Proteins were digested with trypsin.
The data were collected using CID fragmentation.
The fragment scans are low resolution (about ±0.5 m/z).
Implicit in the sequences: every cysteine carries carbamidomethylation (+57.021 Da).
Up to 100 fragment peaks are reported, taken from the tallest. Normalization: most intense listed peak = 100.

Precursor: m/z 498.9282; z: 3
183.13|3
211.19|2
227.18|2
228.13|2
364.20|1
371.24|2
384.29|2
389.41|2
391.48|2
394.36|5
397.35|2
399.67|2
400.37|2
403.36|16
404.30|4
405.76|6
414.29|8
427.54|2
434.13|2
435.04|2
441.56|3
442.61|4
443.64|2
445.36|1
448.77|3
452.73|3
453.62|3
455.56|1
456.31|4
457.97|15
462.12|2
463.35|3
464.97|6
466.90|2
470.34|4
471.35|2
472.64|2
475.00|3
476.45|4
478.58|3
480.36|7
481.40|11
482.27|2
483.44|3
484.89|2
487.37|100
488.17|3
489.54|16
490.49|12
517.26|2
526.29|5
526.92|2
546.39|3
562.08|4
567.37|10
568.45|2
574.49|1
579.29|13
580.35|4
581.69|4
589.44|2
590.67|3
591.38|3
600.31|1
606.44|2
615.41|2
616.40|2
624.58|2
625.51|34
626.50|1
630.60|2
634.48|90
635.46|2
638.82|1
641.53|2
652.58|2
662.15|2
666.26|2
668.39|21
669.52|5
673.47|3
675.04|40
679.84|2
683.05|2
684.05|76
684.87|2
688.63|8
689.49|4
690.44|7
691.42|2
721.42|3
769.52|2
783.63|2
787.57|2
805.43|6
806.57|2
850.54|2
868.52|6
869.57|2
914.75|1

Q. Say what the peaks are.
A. 567.37 y4 | 668.39 y5 | 805.43 y6 | 403.36 y6^2 | 634.48 y10^2 | 684.05 y11^2 | 591.38 b5 | 690.44 b6 | 414.29 b7^2 | 625.51 y10-18^2 | 675.04 y11-18^2 | 568.45 y4+i | 669.52 y5+i | 691.42 b6+i | 806.57 y6+i

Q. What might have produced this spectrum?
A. KVSEFVHTYTQR
Chance of being right: 0.99

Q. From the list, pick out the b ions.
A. b5, b6 and b7.